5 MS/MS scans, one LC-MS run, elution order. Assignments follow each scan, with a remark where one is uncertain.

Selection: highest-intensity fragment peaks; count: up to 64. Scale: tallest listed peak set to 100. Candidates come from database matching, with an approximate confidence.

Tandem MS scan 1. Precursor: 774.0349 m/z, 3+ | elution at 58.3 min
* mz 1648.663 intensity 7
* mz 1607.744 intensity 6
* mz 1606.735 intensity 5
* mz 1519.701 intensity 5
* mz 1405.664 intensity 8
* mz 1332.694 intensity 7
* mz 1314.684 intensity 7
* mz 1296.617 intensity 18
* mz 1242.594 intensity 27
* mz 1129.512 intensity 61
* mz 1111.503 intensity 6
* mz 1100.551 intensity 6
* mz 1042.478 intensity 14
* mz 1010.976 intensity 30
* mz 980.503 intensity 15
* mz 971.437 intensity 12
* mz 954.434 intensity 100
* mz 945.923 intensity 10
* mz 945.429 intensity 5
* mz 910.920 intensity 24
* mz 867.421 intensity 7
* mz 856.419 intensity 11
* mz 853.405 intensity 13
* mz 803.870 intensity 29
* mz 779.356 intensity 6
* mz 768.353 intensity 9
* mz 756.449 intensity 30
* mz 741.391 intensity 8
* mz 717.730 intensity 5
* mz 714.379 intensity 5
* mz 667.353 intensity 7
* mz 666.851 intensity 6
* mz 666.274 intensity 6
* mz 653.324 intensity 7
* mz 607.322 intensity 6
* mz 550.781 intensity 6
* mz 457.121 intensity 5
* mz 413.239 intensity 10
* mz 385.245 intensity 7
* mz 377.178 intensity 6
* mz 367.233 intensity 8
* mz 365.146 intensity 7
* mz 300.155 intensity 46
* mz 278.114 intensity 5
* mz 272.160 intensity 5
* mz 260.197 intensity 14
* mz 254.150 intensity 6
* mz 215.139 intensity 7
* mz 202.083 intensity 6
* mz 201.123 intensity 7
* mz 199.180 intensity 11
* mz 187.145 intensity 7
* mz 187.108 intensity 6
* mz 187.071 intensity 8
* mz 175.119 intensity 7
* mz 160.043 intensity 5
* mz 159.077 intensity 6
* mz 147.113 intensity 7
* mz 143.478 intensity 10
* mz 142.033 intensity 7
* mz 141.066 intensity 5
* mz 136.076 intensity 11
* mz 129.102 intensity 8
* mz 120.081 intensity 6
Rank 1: ADLLSDVSNYISADDTAH(cam)DLK [0.50]; ADLLSDVSNYISADDTAHD(cam)LK [0.20]
The peaks do not settle the modification site.
Matched peaks, taking the likeliest candidate:
* mz 1648.663 intensity 7 ?
* mz 1607.744 intensity 6 y14 isotope
* mz 1606.735 intensity 5 y14
* mz 1519.701 intensity 5 y13
* mz 1405.664 intensity 8 y12
* mz 1332.694 intensity 7 ?
* mz 1314.684 intensity 7 ?
* mz 1296.617 intensity 18 ?
* mz 1242.594 intensity 27 y11
* mz 1129.512 intensity 61 y10
* mz 1111.503 intensity 6 y10-18
* mz 1100.551 intensity 6 ?
* mz 1042.478 intensity 14 y9
* mz 1010.976 intensity 30 y18^2
* mz 980.503 intensity 15 ?
* mz 971.437 intensity 12 y8
* mz 954.434 intensity 100 y17^2
* mz 945.923 intensity 10 y17-17^2
* mz 945.429 intensity 5 y17-18^2
* mz 910.920 intensity 24 y16^2
* mz 867.421 intensity 7 ?
* mz 856.419 intensity 11 y7
* mz 853.405 intensity 13 y15^2
* mz 803.870 intensity 29 y14^2
* mz 779.356 intensity 6 ?
* mz 768.353 intensity 9 ?
* mz 756.449 intensity 30 ?
* mz 741.391 intensity 8 y6
* mz 717.730 intensity 5 ?
* mz 714.379 intensity 5 ?
* mz 667.353 intensity 7 ?
* mz 666.851 intensity 6 ?
* mz 666.274 intensity 6 ?
* mz 653.324 intensity 7 ?
* mz 607.322 intensity 6 ?
* mz 550.781 intensity 6 ?
* mz 457.121 intensity 5 ?
* mz 413.239 intensity 10 b4
* mz 385.245 intensity 7 a4
* mz 377.178 intensity 6 ?
* mz 367.233 intensity 8 ?
* mz 365.146 intensity 7 int SNY
* mz 300.155 intensity 46 b3
* mz 278.114 intensity 5 int NY
* mz 272.160 intensity 5 a3
* mz 260.197 intensity 14 y2
* mz 254.150 intensity 6 ?
* mz 215.139 intensity 7 ?
* mz 202.083 intensity 6 int SN
* mz 201.123 intensity 7 int LS
* mz 199.180 intensity 11 ?
* mz 187.145 intensity 7 ?
* mz 187.108 intensity 6 int VS
* mz 187.071 intensity 8 b2
* mz 175.119 intensity 7 ?
* mz 160.043 intensity 5 ?
* mz 159.077 intensity 6 a2
* mz 147.113 intensity 7 y1
* mz 143.478 intensity 10 ?
* mz 142.033 intensity 7 ?
* mz 141.066 intensity 5 ?
* mz 136.076 intensity 11 Y immonium
* mz 129.102 intensity 8 y1-18
* mz 120.081 intensity 6 ?

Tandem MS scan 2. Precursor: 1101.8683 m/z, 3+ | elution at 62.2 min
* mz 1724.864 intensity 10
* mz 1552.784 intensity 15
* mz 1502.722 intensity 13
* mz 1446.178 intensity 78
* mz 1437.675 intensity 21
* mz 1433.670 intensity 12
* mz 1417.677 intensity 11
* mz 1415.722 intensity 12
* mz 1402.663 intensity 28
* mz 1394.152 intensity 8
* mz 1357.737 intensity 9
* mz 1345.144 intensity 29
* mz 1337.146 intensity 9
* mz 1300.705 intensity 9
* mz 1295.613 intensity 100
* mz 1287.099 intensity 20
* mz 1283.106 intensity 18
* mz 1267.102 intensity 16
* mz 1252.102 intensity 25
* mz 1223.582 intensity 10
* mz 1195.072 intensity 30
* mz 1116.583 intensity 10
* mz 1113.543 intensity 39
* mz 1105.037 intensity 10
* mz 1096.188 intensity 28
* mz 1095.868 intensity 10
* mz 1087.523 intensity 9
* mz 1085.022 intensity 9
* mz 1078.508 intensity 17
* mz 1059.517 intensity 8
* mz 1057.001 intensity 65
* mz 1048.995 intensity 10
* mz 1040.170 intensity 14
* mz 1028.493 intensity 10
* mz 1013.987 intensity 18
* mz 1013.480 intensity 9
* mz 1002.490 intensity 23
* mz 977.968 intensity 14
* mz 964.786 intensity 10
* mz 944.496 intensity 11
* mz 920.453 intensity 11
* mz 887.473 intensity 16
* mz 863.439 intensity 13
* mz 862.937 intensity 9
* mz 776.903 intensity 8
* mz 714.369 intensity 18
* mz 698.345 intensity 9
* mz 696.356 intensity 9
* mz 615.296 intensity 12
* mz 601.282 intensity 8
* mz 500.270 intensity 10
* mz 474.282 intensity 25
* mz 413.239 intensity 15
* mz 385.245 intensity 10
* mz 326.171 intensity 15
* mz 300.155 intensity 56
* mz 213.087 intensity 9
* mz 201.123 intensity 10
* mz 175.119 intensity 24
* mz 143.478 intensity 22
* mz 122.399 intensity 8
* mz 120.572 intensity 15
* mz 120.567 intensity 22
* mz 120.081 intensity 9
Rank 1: ADLLSDVSNYISADDTAHDLK(cam)DANIDWLR [0.45]; ADLLSDVSNYISADDTAHDLKD(cam)ANIDWLR [0.20]; ADLLSDVSNYISADDTAHDLKDANID(cam)WLR [0.10]
The peaks do not settle the modification site.
Matched peaks, taking the likeliest candidate:
* mz 1724.864 intensity 10 y14
* mz 1552.784 intensity 15 y12
* mz 1502.722 intensity 13 y26^2
* mz 1446.178 intensity 78 y25^2
* mz 1437.675 intensity 21 y25-17^2
* mz 1433.670 intensity 12 ?
* mz 1417.677 intensity 11 ?
* mz 1415.722 intensity 12 y11
* mz 1402.663 intensity 28 y24^2
* mz 1394.152 intensity 8 y24-17^2
* mz 1357.737 intensity 9 ?
* mz 1345.144 intensity 29 y23^2
* mz 1337.146 intensity 9 ?
* mz 1300.705 intensity 9 y10
* mz 1295.613 intensity 100 y22^2
* mz 1287.099 intensity 20 y22-17^2
* mz 1283.106 intensity 18 ?
* mz 1267.102 intensity 16 ?
* mz 1252.102 intensity 25 y21^2
* mz 1223.582 intensity 10 ?
* mz 1195.072 intensity 30 y20^2
* mz 1116.583 intensity 10 ?
* mz 1113.543 intensity 39 y19^2
* mz 1105.037 intensity 10 y19-17^2
* mz 1096.188 intensity 28 prec-17^3
* mz 1095.868 intensity 10 prec-18^3
* mz 1087.523 intensity 9 ?
* mz 1085.022 intensity 9 ?
* mz 1078.508 intensity 17 b10
* mz 1059.517 intensity 8 ?
* mz 1057.001 intensity 65 y18^2
* mz 1048.995 intensity 10 ?
* mz 1040.170 intensity 14 ?
* mz 1028.493 intensity 10 ?
* mz 1013.987 intensity 18 y17^2 isotope
* mz 1013.480 intensity 9 y17^2
* mz 1002.490 intensity 23 y8
* mz 977.968 intensity 14 y16^2
* mz 964.786 intensity 10 ?
* mz 944.496 intensity 11 ?
* mz 920.453 intensity 11 y15^2
* mz 887.473 intensity 16 y7
* mz 863.439 intensity 13 y14^2 isotope
* mz 862.937 intensity 9 y14^2
* mz 776.903 intensity 8 y12^2
* mz 714.369 intensity 18 b7
* mz 698.345 intensity 9 ?
* mz 696.356 intensity 9 b7-18
* mz 615.296 intensity 12 b6
* mz 601.282 intensity 8 ?
* mz 500.270 intensity 10 b5
* mz 474.282 intensity 25 y3
* mz 413.239 intensity 15 b4
* mz 385.245 intensity 10 a4
* mz 326.171 intensity 15 ?
* mz 300.155 intensity 56 b3
* mz 213.087 intensity 9 ?
* mz 201.123 intensity 10 int LS
* mz 175.119 intensity 24 y1
* mz 143.478 intensity 22 ?
* mz 122.399 intensity 8 ?
* mz 120.572 intensity 15 ?
* mz 120.567 intensity 22 ?
* mz 120.081 intensity 9 ?

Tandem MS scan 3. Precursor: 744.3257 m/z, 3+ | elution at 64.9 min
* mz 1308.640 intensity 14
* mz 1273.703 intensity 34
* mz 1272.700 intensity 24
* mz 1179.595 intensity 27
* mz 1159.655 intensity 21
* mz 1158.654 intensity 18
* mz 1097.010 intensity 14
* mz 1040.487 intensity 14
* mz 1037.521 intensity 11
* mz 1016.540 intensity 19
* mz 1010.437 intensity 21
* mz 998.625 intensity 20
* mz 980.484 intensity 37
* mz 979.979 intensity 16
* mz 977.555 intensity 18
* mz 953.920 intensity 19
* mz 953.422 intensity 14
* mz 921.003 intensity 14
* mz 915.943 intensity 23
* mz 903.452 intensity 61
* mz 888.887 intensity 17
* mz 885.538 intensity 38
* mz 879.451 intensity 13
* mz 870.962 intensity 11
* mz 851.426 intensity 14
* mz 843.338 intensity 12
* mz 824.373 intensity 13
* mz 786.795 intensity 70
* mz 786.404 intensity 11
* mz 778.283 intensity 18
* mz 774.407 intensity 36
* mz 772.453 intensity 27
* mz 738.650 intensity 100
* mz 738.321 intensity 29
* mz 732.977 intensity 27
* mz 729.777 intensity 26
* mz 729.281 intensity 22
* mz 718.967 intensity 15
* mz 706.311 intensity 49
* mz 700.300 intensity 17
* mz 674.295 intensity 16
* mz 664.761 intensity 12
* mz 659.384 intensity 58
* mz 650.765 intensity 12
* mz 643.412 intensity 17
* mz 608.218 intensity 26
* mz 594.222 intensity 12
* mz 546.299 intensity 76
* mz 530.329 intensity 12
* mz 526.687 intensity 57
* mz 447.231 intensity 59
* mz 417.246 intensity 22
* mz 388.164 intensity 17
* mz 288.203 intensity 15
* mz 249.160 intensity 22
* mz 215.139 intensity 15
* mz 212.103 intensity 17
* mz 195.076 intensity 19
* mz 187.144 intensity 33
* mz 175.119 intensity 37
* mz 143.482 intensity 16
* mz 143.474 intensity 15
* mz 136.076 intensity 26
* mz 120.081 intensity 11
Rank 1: NPNEEGMLEYIEDIVGTNR plus a calcium ion in place of two protons (+37.947 Da), site not determined [0.90]
Source protein: Chromosome condensation protein dpy-27 (dpy-27, P48996)
Matched peaks:
* mz 1308.640 intensity 14 y11
* mz 1273.703 intensity 34 ?
* mz 1272.700 intensity 24 ?
* mz 1179.595 intensity 27 y10
* mz 1159.655 intensity 21 ?
* mz 1158.654 intensity 18 ?
* mz 1097.010 intensity 14 ?
* mz 1040.487 intensity 14 ?
* mz 1037.521 intensity 11 ?
* mz 1016.540 intensity 19 y9
* mz 1010.437 intensity 21 y17^2
* mz 998.625 intensity 20 ?
* mz 980.484 intensity 37 ?
* mz 979.979 intensity 16 ?
* mz 977.555 intensity 18 ?
* mz 953.920 intensity 19 y16^2 isotope
* mz 953.422 intensity 14 y16^2
* mz 921.003 intensity 14 ?
* mz 915.943 intensity 23 ?
* mz 903.452 intensity 61 y8
* mz 888.887 intensity 17 y15^2
* mz 885.538 intensity 38 ?
* mz 879.451 intensity 13 ?
* mz 870.962 intensity 11 ?
* mz 851.426 intensity 14 ?
* mz 843.338 intensity 12 ?
* mz 824.373 intensity 13 ?
* mz 786.795 intensity 70 ?
* mz 786.404 intensity 11 ?
* mz 778.283 intensity 18 ?
* mz 774.407 intensity 36 y7
* mz 772.453 intensity 27 ?
* mz 738.650 intensity 100 prec-17^3
* mz 738.321 intensity 29 prec-18^3
* mz 732.977 intensity 27 ?
* mz 729.777 intensity 26 ?
* mz 729.281 intensity 22 ?
* mz 718.967 intensity 15 ?
* mz 706.311 intensity 49 y18^3
* mz 700.300 intensity 17 ?
* mz 674.295 intensity 16 ?
* mz 664.761 intensity 12 ?
* mz 659.384 intensity 58 y6
* mz 650.765 intensity 12 ?
* mz 643.412 intensity 17 ?
* mz 608.218 intensity 26 ?
* mz 594.222 intensity 12 ?
* mz 546.299 intensity 76 y5
* mz 530.329 intensity 12 ?
* mz 526.687 intensity 57 ?
* mz 447.231 intensity 59 y4
* mz 417.246 intensity 22 ?
* mz 388.164 intensity 17 ?
* mz 288.203 intensity 15 ?
* mz 249.160 intensity 22 ?
* mz 215.139 intensity 15 ?
* mz 212.103 intensity 17 b2
* mz 195.076 intensity 19 b2-17
* mz 187.144 intensity 33 ?
* mz 175.119 intensity 37 y1
* mz 143.482 intensity 16 ?
* mz 143.474 intensity 15 ?
* mz 136.076 intensity 26 Y immonium
* mz 120.081 intensity 11 ?

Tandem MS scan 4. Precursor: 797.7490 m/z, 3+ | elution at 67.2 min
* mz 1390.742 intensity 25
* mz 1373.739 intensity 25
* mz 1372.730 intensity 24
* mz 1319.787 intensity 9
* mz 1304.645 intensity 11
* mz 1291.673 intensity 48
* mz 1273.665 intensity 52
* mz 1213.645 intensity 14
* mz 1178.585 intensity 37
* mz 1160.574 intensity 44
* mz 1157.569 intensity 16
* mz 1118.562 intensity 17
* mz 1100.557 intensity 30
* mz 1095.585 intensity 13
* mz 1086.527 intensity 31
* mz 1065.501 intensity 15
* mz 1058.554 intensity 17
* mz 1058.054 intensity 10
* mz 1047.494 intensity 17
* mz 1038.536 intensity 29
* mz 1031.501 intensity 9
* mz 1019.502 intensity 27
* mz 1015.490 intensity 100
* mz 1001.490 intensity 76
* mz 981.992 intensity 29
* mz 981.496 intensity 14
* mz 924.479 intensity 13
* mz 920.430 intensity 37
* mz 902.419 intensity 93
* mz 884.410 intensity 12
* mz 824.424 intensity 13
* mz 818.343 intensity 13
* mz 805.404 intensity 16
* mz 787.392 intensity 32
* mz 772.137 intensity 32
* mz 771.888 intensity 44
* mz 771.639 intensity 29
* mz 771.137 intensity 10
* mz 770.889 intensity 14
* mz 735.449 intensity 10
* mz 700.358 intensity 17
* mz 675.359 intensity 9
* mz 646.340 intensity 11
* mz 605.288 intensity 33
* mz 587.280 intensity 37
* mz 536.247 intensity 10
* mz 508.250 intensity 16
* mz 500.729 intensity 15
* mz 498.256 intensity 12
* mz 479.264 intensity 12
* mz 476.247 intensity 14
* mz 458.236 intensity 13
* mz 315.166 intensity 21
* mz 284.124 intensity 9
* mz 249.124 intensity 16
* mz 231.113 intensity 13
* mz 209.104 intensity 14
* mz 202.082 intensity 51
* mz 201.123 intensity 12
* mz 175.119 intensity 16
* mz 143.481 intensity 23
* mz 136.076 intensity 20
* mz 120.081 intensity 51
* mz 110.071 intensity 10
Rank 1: none found

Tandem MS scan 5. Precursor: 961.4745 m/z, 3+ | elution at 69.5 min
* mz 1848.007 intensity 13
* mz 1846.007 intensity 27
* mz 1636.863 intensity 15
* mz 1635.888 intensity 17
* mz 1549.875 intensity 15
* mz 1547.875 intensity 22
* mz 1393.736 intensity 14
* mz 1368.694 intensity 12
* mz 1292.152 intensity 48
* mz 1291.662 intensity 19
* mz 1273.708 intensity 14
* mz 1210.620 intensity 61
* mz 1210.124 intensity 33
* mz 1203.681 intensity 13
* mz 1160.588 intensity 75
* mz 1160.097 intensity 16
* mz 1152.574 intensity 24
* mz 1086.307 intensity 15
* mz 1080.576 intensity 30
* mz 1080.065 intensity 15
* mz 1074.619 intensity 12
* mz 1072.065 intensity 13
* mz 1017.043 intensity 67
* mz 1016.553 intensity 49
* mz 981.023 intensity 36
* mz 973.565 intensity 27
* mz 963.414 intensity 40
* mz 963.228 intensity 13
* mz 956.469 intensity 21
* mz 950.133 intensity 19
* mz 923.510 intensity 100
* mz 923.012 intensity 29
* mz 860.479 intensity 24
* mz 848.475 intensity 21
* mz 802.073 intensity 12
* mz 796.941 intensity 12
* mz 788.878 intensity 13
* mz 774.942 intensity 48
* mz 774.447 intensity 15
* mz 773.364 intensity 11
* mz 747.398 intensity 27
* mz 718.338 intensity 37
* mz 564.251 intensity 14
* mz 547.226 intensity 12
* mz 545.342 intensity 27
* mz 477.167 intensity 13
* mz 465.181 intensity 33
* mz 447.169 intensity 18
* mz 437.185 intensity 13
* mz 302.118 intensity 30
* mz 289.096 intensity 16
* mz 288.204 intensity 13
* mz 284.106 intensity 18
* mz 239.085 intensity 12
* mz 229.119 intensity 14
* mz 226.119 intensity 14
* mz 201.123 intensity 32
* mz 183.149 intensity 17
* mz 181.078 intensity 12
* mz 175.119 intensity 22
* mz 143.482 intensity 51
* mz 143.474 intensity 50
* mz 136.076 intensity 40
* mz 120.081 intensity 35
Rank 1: (+26)-QM(ox)YVC(cam)QADPINTFAEVLISDLREK [0.35]
Matched peaks:
* mz 1848.007 intensity 13 ?
* mz 1846.007 intensity 27 ?
* mz 1636.863 intensity 15 ?
* mz 1635.888 intensity 17 ?
* mz 1549.875 intensity 15 ?
* mz 1547.875 intensity 22 ?
* mz 1393.736 intensity 14 ?
* mz 1368.694 intensity 12 ?
* mz 1292.152 intensity 48 ?
* mz 1291.662 intensity 19 ?
* mz 1273.708 intensity 14 ?
* mz 1210.620 intensity 61 ?
* mz 1210.124 intensity 33 ?
* mz 1203.681 intensity 13 ?
* mz 1160.588 intensity 75 ?
* mz 1160.097 intensity 16 y20^2
* mz 1152.574 intensity 24 ?
* mz 1086.307 intensity 15 ?
* mz 1080.576 intensity 30 y19^2 isotope
* mz 1080.065 intensity 15 y19^2
* mz 1074.619 intensity 12 ?
* mz 1072.065 intensity 13 ?
* mz 1017.043 intensity 67 ?
* mz 1016.553 intensity 49 ?
* mz 981.023 intensity 36 ?
* mz 973.565 intensity 27 y8
* mz 963.414 intensity 40 ?
* mz 963.228 intensity 13 ?
* mz 956.469 intensity 21 ?
* mz 950.133 intensity 19 ?
* mz 923.510 intensity 100 ?
* mz 923.012 intensity 29 y16^2
* mz 860.479 intensity 24 y7
* mz 848.475 intensity 21 ?
* mz 802.073 intensity 12 ?
* mz 796.941 intensity 12 ?
* mz 788.878 intensity 13 ?
* mz 774.942 intensity 48 ?
* mz 774.447 intensity 15 ?
* mz 773.364 intensity 11 ?
* mz 747.398 intensity 27 y6
* mz 718.338 intensity 37 ?
* mz 564.251 intensity 14 b4
* mz 547.226 intensity 12 b4-17
* mz 545.342 intensity 27 y4
* mz 477.167 intensity 13 ?
* mz 465.181 intensity 33 b3
* mz 447.169 intensity 18 b3-18
* mz 437.185 intensity 13 a3
* mz 302.118 intensity 30 b2
* mz 289.096 intensity 16 ?
* mz 288.204 intensity 13 ?
* mz 284.106 intensity 18 b2-18
* mz 239.085 intensity 12 ?
* mz 229.119 intensity 14 ?
* mz 226.119 intensity 14 ?
* mz 201.123 intensity 32 ?
* mz 183.149 intensity 17 ?
* mz 181.078 intensity 12 ?
* mz 175.119 intensity 22 ?
* mz 143.482 intensity 51 ?
* mz 143.474 intensity 50 ?
* mz 136.076 intensity 40 Y immonium
* mz 120.081 intensity 35 F immonium

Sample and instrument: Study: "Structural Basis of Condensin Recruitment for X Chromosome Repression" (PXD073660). The sample comes from Caenorhabditis elegans. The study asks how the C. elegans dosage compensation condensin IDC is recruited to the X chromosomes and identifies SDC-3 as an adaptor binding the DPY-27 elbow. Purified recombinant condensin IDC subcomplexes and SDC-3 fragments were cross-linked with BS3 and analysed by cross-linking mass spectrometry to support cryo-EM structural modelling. Conditions of this sample: treatment: BS3 cross-linking; dose: 0.5 mM BS3; extract: in-gel trypsin digest of cross-linked bands. The protease here was trypsin. The spectra were recorded on Orbitrap Ascend.